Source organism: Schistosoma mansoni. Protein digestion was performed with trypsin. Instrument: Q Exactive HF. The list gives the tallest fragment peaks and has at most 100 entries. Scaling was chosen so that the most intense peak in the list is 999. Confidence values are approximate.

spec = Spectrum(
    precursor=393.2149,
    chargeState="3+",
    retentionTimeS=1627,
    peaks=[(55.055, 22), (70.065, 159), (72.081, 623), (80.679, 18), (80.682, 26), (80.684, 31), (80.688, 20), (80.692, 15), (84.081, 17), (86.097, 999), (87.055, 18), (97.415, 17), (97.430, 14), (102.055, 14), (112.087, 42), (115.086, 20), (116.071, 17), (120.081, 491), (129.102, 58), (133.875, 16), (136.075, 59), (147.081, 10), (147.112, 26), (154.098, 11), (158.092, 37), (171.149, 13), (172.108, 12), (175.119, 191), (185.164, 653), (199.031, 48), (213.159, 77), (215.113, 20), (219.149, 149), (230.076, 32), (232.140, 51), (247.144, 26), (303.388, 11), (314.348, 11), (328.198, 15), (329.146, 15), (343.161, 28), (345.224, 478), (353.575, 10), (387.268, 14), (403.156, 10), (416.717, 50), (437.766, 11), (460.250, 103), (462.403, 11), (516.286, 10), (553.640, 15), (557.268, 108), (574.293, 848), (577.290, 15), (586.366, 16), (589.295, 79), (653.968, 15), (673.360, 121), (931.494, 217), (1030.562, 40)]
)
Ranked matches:
#1 FVVSRPSTER | 0.99
PTMs: none | Calculated monoisotopic mass: 1176.6251 Da | Matched intensity: 34% | Bond coverage: 5 of 9 | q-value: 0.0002 | Measured neutral mass: 1176.623 Da
Ion assignments:
175.119,y(1)
589.295,y(5)
416.717,y(7)^2+
931.494,y(8)
1030.562,y(9)
247.144,b(2)
158.092,y(1)-NH3
328.198,b(3)-H2O
219.149,a(2)
70.065,imm(P)
72.081,imm(V)
102.055,imm(E)
112.087,imm(R-NH3)
120.081,imm(F)
Probably mixed in: LVNDIGR (2+), giving b(2) 213.159, y(2) 232.140, y(3) 345.224, y(4) 460.250, y(5) 574.293, y(6) 673.360